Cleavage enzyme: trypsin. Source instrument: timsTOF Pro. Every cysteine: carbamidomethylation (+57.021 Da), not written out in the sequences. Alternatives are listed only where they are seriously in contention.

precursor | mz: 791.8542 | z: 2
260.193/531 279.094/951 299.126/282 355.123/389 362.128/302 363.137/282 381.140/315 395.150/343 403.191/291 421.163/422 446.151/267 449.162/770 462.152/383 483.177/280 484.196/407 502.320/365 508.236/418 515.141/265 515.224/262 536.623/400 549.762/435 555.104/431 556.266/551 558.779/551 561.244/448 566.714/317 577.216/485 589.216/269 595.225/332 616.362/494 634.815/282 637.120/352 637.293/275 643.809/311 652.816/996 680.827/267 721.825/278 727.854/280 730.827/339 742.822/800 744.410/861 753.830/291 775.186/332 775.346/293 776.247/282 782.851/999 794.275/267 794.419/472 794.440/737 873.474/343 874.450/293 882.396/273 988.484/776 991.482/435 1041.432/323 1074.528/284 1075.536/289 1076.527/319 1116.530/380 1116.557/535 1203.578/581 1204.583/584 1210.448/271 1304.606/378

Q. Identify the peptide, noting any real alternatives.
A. YDTSQDEQNELLK
Confidence in the match: 99%

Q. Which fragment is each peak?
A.
260.19 → y2
502.32 → y4
616.36 → y5
744.41 → y6
873.47 → y7
988.48 → y8
1116.56 → y9
558.78 → y9++
1203.58 → y10
1304.61 → y11
652.82 → y11++
279.09 → b2
595.23 → b5
1210.45 → b10
549.76 → y9-H2O++
643.81 → y11-H2O++
362.13 → b3-H2O
449.16 → b4-H2O
577.22 → b5-H2O
782.85 → prec-H2O++
1204.58 → y10 isotope

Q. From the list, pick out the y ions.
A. y2, y4, y5, y6, y7, y8, y9, y10 and y11.

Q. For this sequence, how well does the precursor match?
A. Expected m/z 791.8652; deviation -13.9 ppm.

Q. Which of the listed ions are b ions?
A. b2, b5 and b10.

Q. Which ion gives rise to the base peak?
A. m/z 782.851 is due to prec-H2O++, that is, the whole peptide after loss of water.